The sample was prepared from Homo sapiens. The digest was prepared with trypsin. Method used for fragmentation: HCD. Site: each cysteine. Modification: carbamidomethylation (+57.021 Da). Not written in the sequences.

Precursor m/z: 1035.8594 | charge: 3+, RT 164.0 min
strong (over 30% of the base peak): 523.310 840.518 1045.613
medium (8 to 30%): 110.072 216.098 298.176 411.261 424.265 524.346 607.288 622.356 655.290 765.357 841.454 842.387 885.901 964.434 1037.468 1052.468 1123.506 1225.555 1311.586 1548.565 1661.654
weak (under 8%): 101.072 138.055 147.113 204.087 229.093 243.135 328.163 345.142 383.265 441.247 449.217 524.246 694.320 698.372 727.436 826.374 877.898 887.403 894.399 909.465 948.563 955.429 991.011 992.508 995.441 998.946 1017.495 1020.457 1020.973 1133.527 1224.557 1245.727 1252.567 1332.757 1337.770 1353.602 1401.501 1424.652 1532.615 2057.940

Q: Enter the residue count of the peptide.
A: It has 31 residues.

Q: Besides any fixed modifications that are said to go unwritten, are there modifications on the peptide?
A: The answer is no.

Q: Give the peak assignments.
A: 147.113 -> y1 +K, 449.217 -> y4 +GNM, 607.288 -> y6 +GT, 694.320 -> y7 +S, 765.357 -> y8 +A, 894.399 -> y9 +E, 995.441 -> y10 +T, 1052.468 -> y11 +G, 1123.506 -> y12 +A, 1224.557 -> y13 +T, 1311.586 -> y14 +S, 1133.527 -> y23(2+), 727.436 -> b7, 840.518 -> b8 +I, 1337.770 -> b13, 841.454 -> b16(2+) +SEQ, 216.098 -> internal ASG, 345.142 -> internal SEQ, 101.072 -> Imm-Q

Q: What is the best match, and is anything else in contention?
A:
- VSLAEKVIPATDLSEQISTAGTEASGTGNMK - 0.99

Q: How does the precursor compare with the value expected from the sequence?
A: Calculation gives m/z 1035.8589, hence an error of +0.5 ppm.

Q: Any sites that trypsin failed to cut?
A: The count is 1, after K6.

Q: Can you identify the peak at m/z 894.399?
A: That peak, m/z 894.399, is y9: the last 9 residues (EASGTGNMK), charge 1+.